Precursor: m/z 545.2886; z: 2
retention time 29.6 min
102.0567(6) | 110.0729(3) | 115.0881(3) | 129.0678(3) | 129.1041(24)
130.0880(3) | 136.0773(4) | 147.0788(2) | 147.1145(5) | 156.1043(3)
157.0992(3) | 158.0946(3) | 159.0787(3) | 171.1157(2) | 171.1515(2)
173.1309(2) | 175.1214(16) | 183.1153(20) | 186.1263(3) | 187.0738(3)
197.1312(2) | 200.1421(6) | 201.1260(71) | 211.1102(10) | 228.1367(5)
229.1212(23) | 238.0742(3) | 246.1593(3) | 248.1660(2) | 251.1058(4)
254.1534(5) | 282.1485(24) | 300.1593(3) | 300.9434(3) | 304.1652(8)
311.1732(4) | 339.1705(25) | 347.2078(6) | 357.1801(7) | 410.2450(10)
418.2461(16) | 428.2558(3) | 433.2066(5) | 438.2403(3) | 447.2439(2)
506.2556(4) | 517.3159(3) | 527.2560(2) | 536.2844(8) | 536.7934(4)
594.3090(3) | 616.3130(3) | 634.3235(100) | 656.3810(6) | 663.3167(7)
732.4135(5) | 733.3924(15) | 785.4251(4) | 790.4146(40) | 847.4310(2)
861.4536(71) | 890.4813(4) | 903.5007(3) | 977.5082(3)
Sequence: EVAGVSEATAR - 99%
Mods: none
Error: +15.1 ppm
Bonds covered: 8 of 10
Protein match: Large ribosomal subunit protein uL16 (rplP, A0AB35G080)
Protein's organism: Leuconostoc gelidum
Order taken from the database: E1-V2, S6-E7
Ion assignments:
ion	m/z
y6	634.32
y9	861.45
a2	201.13
y8	790.41
b4-H2O	339.17
internal GV-CO	129.10
b3-H2O	282.15
b2	229.12
y4	418.25
y1	175.12
y7	733.39
b2-H2O	211.11
precursor-H2O++	536.28
b4	357.18
a1	102.06
y3	347.21
internal VAG	228.14
y2	246.16
b3	300.16
y1-NH3	158.09
b5-H2O	438.24
y6-H2O	616.31
internal AG	129.07
internal GV	157.10
internal VA	171.12

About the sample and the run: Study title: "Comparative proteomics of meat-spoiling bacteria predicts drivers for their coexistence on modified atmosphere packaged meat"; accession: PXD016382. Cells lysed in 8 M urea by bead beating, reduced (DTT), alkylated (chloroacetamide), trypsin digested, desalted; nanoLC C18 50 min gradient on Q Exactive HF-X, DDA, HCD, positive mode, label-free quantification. Experimental condition: material: bacterial cells; medium: meat simulation medium; time: exponential growth phase. The digest was prepared with trypsin. Instrument: Q Exactive HF-X, HCD.